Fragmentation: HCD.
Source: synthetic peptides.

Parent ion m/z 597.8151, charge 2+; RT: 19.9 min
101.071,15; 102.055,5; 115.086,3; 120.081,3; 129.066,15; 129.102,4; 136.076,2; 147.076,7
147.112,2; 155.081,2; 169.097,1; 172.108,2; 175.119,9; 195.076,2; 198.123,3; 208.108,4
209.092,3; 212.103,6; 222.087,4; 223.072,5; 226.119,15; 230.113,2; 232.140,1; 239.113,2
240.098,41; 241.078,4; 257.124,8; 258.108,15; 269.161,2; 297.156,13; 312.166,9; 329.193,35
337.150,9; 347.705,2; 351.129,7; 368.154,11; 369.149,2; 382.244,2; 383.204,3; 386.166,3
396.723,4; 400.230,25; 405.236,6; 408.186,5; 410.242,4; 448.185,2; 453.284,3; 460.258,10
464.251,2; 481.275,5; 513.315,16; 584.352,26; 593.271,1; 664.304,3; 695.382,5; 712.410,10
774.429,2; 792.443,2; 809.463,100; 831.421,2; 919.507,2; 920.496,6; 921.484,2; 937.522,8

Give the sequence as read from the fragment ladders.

The precursor is at m/z 597.8151, its charge is 2+, and its neutral mass is 1193.616 Da.

y series read C-terminus first; origin at water plus a proton (19.018):
y1 175.119: +156.101 = R
y2 232.140: +57.021 = G
y3 329.193: +97.053 = P
y4 400.230: +71.037 = A
y5 513.315: +113.085 = L/I
y6 584.352: +71.037 = A
y7 712.410: +128.058 = Q
y8 809.463: +97.053 = P
y9 937.522: +128.059 = Q
How far from the last y ion to MH+? 257.10 = a gap, perhaps A + W, or C(+57.02) + P, or E + Q

b ions in order from the N-terminus, measured from a proton (1.007):
b2 258.108: +257.101 = a gap, perhaps A + W, or C(+57.02) + P, or E + Q
b3 386.166: +128.058 = Q

Reading, N- to C-terminus: [gap 257.101]QPQALAPGR (unresolved stretches are given as masses). I and L are not distinguished.

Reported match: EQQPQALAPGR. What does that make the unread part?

Gap 257.101 -> EQ (257.101)
The peptide's calculated mass is 1193.615 Da.

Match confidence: 0.99
Labelled peaks: 809.463 y8, 240.098 b2-H2O, 329.193 y3, 584.352 y6, 400.230 y4, 513.315 y5, 258.108 b2, 226.119 internal QP, 101.071 imm(Q), 297.156 internal PQA, 368.154 b3-H2O, 712.410 y7, 312.166 y3-NH3, 175.119 y1, 937.522 y9, 257.124 internal QQ, 405.236 y8²⁺, 920.496 y9-NH3, 695.382 y7-NH3, 481.275 internal PQALA, 102.055 a1, 410.242 internal PQAL, 396.723 y8-NH3²⁺, 383.204 y4-NH3, 386.166 b3, 664.304 b6-H2O, 198.123 internal QP-CO, 792.443 y8-NH3, 230.113 a2, 155.081 internal PG, 232.140 y2, 593.271 b5-H2O, 169.097 internal AP